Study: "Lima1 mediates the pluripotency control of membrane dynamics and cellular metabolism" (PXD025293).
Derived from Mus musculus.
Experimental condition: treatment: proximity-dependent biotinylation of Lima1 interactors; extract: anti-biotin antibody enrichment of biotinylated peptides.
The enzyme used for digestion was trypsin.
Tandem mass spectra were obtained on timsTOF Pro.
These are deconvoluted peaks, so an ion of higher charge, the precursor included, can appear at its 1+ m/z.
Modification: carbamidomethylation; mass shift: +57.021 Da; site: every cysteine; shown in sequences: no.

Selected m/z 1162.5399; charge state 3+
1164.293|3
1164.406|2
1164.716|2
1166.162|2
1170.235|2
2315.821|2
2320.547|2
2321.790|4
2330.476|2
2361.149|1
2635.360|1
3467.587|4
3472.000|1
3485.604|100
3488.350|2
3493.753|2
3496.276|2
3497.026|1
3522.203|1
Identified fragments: {"3485.604": "prec"}
First choice: GLQSIFQEQGM[+15.9949]TESVHTWQDHGYLATYTNK - 0.60
Neutral mass: 3484.598 Da